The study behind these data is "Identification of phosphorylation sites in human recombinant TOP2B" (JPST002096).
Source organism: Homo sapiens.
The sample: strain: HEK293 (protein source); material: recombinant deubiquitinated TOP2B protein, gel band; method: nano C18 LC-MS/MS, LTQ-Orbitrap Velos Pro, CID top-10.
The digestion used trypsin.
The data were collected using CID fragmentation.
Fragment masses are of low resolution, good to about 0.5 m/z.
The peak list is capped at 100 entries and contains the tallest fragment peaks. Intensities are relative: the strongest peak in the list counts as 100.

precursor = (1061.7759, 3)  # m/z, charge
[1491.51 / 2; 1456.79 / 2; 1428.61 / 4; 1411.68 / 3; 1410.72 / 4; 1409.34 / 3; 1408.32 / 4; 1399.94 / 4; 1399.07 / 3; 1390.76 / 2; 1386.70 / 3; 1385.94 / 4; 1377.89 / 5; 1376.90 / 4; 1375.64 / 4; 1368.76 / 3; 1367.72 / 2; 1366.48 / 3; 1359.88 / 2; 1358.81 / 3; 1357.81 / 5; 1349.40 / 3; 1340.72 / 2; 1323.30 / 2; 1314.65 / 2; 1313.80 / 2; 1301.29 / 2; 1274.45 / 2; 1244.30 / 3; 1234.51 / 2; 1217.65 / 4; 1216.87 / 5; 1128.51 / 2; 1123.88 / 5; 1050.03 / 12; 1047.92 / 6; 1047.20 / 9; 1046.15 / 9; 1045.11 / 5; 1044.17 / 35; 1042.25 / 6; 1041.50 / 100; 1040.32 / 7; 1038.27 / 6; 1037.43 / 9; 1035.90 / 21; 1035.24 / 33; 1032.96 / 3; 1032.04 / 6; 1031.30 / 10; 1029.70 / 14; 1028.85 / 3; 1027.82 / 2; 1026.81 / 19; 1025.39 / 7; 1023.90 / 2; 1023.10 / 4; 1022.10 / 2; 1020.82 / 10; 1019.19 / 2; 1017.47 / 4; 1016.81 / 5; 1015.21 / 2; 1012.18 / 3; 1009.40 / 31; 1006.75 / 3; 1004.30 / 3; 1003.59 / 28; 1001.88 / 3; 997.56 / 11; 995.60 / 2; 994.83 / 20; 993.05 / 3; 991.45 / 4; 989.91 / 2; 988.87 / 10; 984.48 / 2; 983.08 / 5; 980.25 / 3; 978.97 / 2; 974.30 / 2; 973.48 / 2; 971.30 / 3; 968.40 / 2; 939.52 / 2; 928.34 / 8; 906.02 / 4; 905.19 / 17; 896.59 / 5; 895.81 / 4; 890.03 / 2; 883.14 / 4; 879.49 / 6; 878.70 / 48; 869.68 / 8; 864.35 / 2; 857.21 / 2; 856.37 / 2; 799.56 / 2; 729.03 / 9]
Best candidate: ASPITNDGEDEFVPSDGLDKDEYTFSPGK plus an iron(III) ion in place of three protons (+52.911 Da), site not determined - 0.40
Precursor neutral mass: 3182.306 Da
Assignments: {"y13++": 729.03, "y16++": 878.70, "y27+++": 1009.40, "b10-H2O+": 1035.24, "b13+": 1428.61, "y13+": 1456.79}